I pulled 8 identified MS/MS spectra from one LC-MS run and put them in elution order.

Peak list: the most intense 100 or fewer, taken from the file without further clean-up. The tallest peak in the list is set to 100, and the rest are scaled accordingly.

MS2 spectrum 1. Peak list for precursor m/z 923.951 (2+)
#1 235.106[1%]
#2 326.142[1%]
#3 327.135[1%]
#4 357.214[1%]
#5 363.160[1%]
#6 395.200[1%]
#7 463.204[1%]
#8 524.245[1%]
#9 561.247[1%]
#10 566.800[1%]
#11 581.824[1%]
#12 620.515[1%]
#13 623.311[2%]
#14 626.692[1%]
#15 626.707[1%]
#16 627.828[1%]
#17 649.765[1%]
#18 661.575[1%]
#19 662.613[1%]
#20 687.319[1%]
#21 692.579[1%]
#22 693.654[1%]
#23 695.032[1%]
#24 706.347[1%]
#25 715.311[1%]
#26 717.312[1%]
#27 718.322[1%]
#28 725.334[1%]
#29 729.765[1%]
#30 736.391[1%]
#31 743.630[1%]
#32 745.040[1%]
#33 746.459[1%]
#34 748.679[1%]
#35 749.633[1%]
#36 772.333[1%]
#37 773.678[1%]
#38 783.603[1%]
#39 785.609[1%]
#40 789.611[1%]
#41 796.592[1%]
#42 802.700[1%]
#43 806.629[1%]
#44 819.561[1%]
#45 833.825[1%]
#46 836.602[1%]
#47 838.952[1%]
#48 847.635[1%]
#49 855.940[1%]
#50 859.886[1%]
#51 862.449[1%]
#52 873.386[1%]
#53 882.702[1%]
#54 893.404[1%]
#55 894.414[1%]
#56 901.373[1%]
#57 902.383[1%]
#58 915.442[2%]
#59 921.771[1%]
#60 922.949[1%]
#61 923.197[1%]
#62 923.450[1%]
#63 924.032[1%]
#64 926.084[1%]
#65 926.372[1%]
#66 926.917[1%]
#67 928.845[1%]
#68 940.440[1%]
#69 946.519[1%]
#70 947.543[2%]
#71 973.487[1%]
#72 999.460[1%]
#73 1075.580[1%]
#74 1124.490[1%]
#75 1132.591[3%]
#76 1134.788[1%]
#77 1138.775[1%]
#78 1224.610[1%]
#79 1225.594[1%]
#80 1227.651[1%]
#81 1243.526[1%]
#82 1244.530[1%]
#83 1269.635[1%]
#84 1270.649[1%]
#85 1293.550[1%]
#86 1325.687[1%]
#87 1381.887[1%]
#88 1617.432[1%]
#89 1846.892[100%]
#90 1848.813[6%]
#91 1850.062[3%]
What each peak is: y3 = 395.200; y4 = 524.245; y5 = 623.311; y6 = 736.391; y8 = 946.519; y9 = 1075.580; y10 = 1132.591; y10^2+ = 566.800; y11 = 1269.635; b2 = 235.106; b3 = 363.160; b6 = 715.311; b7 = 772.333; b8 = 901.373; a6 = 687.319; precursor-17^2+ = 915.442; precursor = 1846.892; b8 M+1 = 902.383; y11 M+1 = 1270.649
Potential peptides:
  AYQSQHGEPLLVEYGR (strong)
Formula: C82H123N23O26
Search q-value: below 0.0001

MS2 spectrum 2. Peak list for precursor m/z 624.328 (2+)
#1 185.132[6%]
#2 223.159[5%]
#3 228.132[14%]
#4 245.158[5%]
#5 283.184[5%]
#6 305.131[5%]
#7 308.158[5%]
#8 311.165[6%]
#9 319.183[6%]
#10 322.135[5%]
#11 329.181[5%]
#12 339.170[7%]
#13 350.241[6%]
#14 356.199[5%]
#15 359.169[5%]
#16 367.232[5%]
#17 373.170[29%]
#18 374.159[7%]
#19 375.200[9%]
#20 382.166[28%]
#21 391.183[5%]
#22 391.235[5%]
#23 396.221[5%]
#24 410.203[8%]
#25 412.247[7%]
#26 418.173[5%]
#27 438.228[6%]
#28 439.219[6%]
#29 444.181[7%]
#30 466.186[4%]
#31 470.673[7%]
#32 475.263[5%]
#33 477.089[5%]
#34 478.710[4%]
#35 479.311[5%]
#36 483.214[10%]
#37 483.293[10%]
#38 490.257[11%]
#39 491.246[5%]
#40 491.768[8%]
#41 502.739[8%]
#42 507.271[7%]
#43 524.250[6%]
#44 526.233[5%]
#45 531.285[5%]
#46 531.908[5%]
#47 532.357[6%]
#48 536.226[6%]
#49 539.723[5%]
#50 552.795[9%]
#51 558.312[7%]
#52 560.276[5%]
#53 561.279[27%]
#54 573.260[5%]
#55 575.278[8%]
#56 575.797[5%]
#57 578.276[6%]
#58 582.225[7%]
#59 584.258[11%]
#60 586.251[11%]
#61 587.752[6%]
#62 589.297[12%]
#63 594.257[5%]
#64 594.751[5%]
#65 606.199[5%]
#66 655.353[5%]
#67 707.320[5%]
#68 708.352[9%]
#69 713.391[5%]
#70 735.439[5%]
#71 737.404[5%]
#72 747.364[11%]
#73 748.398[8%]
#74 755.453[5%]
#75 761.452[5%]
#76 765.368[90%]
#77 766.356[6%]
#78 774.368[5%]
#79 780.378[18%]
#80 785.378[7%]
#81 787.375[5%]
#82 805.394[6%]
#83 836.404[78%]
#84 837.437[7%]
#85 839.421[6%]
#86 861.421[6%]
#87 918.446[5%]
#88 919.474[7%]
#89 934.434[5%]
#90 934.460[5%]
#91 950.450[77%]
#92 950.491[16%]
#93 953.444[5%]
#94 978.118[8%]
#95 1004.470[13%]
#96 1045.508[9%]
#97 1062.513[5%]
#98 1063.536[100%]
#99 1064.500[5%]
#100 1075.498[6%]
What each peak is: y3 = 391.183; y4 = 490.257; y5 = 561.279; y6 = 708.352; y7 = 765.368; y8 = 836.404; y9 = 950.450; y10 = 1063.536; b2 = 185.132; b4 = 412.247; b5 = 483.293; y3-18 = 373.170; y3-17 = 374.159; y7-18 = 747.364; y8-17^2+ = 410.203; y10-18 = 1045.508; int. LN = 228.132; int. GFAV = 375.200
Potential peptides:
  ALLNAGFAVEDK (very strong)
Formula: C56H90N14O18
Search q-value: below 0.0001

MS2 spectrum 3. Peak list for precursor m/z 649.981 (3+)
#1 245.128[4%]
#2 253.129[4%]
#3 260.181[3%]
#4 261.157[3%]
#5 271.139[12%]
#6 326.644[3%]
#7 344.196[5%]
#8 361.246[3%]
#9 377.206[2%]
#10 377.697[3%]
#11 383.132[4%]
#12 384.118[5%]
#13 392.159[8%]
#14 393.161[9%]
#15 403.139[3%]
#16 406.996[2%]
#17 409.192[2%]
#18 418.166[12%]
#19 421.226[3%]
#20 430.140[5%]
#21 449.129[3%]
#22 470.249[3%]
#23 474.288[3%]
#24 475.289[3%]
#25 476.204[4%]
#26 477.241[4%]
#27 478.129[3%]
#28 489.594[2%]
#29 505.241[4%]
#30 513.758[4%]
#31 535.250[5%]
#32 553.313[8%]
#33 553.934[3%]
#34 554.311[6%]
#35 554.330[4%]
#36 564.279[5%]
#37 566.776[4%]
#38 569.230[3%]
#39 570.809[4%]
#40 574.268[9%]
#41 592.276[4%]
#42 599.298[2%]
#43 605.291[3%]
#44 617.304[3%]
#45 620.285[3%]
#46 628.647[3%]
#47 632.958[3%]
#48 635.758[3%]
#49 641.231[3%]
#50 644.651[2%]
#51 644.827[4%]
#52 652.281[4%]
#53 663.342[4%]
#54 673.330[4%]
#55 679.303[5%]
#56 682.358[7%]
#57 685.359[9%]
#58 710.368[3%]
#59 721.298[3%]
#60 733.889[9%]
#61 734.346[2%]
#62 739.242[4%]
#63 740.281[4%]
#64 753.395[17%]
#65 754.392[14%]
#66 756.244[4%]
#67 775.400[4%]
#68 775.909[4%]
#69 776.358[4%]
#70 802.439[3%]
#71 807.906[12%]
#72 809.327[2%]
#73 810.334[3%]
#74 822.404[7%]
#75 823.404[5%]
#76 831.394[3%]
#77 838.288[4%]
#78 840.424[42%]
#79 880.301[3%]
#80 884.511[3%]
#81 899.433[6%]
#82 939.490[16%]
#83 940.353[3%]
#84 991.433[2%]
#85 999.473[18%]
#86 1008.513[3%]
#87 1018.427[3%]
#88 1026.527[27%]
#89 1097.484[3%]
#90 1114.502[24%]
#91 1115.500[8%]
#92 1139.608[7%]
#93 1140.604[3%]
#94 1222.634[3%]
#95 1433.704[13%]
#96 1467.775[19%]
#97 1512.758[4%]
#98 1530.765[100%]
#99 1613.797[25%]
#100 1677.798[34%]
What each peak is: y4 = 553.313; y5 = 682.358; y6 = 753.395; y6^2+ = 377.206; y7 = 840.424; y8 = 939.490; y8^2+ = 470.249; y9 = 1026.527; y10 = 1139.608; y12 = 1433.704; y13 = 1530.765; y14 = 1677.798; b3 = 271.139; b4 = 418.166; b7 = 809.327; y7-18 = 822.404; y9-18 = 1008.513; y13-18 = 1512.758; y14-64 = 1613.797; b3-18 = 253.129; b9-18 = 991.433; precursor-64^3+ = 628.647; int. PF = 245.128; int. M(+15.99)PF = 392.159; int. PFM(+15.99)L = 505.241; int. PFM(+15.99)LS = 592.276; y6 M+1 = 754.392; y7-18 M+1 = 823.404; y10 M+1 = 1140.604
Potential peptides:
  NGVM(+15.99)PFM(+15.99)LSVSAEHLQR (very strong)
Formula: C83H134N24O26S2
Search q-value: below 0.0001

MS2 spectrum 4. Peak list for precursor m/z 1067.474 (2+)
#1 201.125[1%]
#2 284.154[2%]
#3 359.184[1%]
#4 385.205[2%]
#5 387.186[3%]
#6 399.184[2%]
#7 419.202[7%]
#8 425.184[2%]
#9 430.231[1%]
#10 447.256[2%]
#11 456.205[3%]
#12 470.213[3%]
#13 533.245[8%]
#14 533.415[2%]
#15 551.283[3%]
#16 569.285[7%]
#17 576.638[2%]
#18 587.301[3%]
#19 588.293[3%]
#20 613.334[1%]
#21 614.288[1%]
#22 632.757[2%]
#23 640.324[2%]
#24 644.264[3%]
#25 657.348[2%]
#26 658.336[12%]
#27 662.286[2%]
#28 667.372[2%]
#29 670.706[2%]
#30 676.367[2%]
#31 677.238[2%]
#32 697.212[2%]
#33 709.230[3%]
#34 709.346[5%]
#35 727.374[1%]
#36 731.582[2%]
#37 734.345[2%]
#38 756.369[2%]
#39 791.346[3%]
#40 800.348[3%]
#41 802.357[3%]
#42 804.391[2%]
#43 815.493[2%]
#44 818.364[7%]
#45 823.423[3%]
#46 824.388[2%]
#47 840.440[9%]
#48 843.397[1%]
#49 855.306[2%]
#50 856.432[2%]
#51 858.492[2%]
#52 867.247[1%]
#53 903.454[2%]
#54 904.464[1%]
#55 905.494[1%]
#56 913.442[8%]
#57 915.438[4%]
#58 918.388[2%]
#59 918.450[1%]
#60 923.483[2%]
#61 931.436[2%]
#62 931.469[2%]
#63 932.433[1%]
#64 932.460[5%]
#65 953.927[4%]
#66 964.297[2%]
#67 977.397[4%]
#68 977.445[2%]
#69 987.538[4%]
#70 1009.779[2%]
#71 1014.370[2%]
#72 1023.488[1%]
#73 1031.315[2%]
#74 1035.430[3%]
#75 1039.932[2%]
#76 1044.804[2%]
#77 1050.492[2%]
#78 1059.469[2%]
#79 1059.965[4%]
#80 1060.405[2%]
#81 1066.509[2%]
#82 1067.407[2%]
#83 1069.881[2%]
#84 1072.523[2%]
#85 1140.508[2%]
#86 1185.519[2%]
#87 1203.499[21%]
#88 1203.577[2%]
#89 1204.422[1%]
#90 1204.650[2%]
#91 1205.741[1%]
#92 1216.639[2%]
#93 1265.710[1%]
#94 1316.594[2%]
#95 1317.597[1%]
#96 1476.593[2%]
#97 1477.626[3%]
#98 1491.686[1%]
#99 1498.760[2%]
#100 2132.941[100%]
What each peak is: y3 = 419.202; y4 = 533.245; y5 = 662.286; y6 = 791.346; y7 = 977.397; y9 = 1203.499; y10 = 1316.594; y11 = 1476.593; b4 = 387.186; b6 = 587.301; b7 = 658.336; b8 = 818.364; b9 = 931.436; y5-18 = 644.264; b5-18 = 456.205; b6-18 = 569.285; b7-18 = 640.324; b8-18 = 800.348; b9-18 = 913.442; a2 = 201.125; a9 = 903.454; a9 M+1 = 904.464; b9 M+1 = 932.433; y10 M+1 = 1317.597
Potential peptides:
  EVASSLAC(+57.02)LPEWEENPM(+15.99)R (very strong)
Formula: C90H140N24O32S2
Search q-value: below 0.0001

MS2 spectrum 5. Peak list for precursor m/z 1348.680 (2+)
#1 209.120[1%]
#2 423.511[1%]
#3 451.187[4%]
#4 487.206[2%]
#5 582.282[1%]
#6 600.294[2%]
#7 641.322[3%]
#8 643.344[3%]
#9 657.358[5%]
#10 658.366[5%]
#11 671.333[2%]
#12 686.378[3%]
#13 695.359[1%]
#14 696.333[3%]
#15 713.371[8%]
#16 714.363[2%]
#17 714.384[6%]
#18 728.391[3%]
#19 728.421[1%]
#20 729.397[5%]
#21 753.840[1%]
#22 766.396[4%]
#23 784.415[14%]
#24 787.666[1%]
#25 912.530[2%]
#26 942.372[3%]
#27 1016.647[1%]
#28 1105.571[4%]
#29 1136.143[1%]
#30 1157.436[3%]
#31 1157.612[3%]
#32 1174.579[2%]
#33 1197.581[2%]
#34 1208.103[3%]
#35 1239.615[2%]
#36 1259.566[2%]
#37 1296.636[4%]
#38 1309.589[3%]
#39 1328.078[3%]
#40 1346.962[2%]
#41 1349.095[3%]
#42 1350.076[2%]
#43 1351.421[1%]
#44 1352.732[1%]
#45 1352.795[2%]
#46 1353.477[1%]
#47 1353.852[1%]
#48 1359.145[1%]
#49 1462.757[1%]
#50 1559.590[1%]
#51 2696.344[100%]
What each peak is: y6 = 657.358; y7 = 728.391; y9 = 912.530; y23^2+ = 1105.571; b6 = 487.206; b7 = 600.294; b8 = 713.371; b9 = 784.415; b14 = 1239.615; b15 = 1296.636; b7-18 = 582.282; b8-18 = 695.359; b9-18 = 766.396; precursor = 2696.344
Potential peptides:
  AGGEATLLAPSAEAGGGLTC(+57.02)ALAPQGSLR (strong)
Formula: C113H190N34O40S
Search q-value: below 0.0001

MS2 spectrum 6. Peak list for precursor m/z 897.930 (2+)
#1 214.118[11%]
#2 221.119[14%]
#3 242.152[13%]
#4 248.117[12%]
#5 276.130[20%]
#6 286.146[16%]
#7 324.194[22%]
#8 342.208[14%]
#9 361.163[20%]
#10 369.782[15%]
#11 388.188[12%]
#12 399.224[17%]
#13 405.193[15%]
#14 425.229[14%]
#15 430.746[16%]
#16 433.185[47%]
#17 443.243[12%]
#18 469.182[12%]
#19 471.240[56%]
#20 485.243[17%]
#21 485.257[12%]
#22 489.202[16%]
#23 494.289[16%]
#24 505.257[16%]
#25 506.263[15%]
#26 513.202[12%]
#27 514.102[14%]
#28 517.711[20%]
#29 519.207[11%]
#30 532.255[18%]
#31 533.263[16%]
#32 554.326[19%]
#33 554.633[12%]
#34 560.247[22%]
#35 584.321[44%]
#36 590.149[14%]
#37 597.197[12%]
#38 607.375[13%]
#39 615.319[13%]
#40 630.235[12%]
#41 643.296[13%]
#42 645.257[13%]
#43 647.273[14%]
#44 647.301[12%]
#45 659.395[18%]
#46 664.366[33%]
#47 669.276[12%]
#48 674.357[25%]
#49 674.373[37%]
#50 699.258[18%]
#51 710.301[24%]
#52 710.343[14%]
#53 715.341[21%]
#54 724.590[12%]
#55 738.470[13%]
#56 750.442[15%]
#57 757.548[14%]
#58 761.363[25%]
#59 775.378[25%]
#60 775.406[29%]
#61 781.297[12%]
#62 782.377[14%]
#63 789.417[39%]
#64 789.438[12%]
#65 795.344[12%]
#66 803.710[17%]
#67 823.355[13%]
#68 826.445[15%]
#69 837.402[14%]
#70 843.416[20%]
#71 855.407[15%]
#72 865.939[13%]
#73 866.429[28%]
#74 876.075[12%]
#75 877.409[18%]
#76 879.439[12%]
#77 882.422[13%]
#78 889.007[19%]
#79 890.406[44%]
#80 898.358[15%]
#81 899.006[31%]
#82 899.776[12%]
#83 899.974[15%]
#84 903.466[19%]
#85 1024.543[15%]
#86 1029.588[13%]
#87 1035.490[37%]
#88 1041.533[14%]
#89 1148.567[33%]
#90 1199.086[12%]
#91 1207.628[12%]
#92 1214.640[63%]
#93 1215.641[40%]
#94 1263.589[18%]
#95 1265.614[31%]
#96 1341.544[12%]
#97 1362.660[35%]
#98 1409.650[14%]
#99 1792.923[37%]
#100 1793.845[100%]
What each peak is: y6 = 674.373; y7 = 775.406; y9 = 1035.490; y10 = 1148.567; y11 = 1263.589; y12 = 1362.660; b3 = 433.185; b4 = 532.255; b5 = 647.273; a3 = 405.193
Potential peptides:
  M(+15.99)VWVDLEMTGLDIEK (strong)
Formula: C79H127N17O26S2
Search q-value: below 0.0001

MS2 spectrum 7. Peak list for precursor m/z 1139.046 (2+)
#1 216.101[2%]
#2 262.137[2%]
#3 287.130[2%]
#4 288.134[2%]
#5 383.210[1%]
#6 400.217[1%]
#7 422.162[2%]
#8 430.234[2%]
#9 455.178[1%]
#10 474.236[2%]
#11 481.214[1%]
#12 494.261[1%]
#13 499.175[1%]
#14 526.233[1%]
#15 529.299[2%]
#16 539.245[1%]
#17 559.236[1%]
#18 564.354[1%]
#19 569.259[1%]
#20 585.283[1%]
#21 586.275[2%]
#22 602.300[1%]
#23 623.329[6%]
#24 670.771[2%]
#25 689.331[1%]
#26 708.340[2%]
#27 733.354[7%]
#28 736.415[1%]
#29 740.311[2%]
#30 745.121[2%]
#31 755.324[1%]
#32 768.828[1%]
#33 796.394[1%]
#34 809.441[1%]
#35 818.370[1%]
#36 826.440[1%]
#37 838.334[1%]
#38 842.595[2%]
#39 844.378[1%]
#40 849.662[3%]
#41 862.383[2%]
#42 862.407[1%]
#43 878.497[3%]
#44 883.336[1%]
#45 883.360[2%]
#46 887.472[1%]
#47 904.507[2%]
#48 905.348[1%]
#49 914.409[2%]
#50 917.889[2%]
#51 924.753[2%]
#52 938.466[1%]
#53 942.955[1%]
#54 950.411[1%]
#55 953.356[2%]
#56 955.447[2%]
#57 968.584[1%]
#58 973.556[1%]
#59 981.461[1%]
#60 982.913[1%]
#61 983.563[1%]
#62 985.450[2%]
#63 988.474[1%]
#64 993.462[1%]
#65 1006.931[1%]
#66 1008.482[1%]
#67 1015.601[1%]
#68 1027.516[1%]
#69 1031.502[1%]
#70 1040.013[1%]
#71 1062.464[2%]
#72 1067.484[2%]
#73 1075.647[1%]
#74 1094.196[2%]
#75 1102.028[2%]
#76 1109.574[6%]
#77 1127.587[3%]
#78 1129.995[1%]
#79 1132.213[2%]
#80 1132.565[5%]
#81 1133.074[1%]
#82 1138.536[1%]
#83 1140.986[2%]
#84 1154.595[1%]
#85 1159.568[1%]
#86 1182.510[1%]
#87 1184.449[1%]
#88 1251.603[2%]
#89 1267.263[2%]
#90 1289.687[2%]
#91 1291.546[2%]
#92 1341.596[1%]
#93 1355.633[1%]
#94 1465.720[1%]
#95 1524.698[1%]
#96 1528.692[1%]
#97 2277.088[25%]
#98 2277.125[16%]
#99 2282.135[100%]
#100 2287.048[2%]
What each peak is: y2 = 262.137; y5 = 623.329; y6 = 736.415; y8 = 878.497; y13^2+ = 708.340; y19^2+ = 1031.502; b2 = 216.101; b3 = 287.130; b4 = 400.217; b6 = 586.275; b7 = 733.354; b8 = 862.383; y10-17 = 1109.574; b6-17 = 569.259; b8-18 = 844.378
Potential peptides:
  SQALDAFESSDFTAAITFLDK (strong)
Formula: C102H153N23O36
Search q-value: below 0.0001

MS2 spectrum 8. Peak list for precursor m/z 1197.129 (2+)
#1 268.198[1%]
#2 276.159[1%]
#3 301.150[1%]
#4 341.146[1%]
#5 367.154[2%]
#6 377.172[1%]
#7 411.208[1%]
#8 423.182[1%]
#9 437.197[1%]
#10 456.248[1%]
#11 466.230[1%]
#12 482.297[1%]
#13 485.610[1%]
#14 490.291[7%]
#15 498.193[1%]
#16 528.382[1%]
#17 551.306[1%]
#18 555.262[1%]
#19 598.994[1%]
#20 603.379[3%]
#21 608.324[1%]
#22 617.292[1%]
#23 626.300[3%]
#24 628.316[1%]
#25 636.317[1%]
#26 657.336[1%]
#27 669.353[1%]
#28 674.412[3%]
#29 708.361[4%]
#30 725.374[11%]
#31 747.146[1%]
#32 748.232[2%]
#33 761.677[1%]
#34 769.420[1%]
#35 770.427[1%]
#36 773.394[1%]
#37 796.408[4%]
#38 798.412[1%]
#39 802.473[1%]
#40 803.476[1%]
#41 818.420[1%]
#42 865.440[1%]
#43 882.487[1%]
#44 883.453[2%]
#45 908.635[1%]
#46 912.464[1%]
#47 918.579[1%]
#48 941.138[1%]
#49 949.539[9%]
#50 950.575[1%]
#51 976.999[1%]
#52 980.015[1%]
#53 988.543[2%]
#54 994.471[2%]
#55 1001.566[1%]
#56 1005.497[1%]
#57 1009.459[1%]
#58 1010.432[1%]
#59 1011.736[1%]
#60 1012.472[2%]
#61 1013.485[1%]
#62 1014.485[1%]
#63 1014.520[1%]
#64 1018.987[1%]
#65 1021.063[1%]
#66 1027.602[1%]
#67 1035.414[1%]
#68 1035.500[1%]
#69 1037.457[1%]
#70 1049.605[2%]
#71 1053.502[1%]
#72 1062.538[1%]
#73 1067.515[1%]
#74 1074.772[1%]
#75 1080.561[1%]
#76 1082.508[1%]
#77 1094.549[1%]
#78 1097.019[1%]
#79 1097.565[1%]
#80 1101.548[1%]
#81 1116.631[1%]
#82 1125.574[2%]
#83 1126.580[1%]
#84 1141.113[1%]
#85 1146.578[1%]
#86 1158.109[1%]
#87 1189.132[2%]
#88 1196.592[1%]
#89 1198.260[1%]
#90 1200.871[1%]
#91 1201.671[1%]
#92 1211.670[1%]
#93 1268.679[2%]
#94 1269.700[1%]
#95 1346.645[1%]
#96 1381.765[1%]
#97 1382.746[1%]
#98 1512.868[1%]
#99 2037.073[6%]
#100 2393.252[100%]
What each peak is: y2 = 276.159; y4 = 490.291; y5 = 603.379; y6 = 674.412; y7 = 802.473; y8 = 949.539; y10 = 1211.670; y11 = 1268.679; y12 = 1381.765; y19 = 2037.073; b6 = 626.300; b7 = 725.374; b8 = 796.408; b9 = 883.453; b10 = 1012.472; b11 = 1125.574; b4-17 = 437.197; b7-17 = 708.361; b9-18 = 865.440; b10-18 = 994.471; a11 = 1097.565; precursor = 2393.252; b11 M+1 = 1126.580
Potential peptides:
  LQDPATVASELGYVFQAITLTR (strong)
Formula: C108H173N27O34
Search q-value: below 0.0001

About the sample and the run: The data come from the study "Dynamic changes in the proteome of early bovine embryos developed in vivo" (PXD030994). The sample was taken from Bos taurus. Recorded for this sample: strain: Holstein (donor dams); material: pooled embryos; setting: developed in vivo; time: blastocyst. The proteins were cleaved with trypsin. The spectra were recorded on timsTOF Pro.